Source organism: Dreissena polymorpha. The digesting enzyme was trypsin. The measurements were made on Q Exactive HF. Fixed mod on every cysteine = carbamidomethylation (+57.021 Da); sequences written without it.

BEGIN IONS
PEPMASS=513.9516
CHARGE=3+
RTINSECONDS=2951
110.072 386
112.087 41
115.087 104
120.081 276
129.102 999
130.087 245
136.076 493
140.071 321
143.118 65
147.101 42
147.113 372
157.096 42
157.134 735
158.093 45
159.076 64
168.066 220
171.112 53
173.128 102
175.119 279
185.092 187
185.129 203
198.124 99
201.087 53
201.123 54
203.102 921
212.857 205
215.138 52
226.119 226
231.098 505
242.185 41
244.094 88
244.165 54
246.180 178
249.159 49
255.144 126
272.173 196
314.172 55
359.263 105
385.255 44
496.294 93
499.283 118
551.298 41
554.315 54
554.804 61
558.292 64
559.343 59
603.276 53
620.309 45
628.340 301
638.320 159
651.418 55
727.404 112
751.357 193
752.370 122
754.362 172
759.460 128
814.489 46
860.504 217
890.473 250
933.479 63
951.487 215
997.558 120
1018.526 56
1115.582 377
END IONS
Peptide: TELAQHTSIAELVK
Estimated confidence: high
Close rivals: none close
Monoisotopic mass: 1538.8304 Da
Precursor mass error: +1.7 ppm
Share of listed intensity explained: 39%
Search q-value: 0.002
Protein: Vacuolar protein sorting-associated protein 33A (DPMN_009494, A0A9D4MY64)
Position in protein: 353-366
Protein's organism: Dreissena polymorpha
Stretches of unproven order: T1-E2, L3-Q5, S8-I9, A10-E11
Peak identities: 147.113 is y1, 246.180 is y2, 359.263 is y3, 559.343 is y5, 759.460 is y7, 860.504 is y8, 997.558 is y9, 499.283 is y9++, 231.098 is b2, 129.102 is y1-H2O, 130.087 is y1-NH3, 554.315 is y10-H2O++, 554.804 is y10-NH3++, 203.102 is a2, 314.172 is internal ELA, 110.072 is imm H
Probably mixed in: AIIKPQYVDQIPR (3+, m/z 514.30): 175.119 is y1, 185.129 is b2, 272.173 is y2, 385.255 is y3, 628.340 is y5, 651.418 is b6, 727.404 is y6, 890.473 is y7, 1018.526 is y8, 1115.582 is y9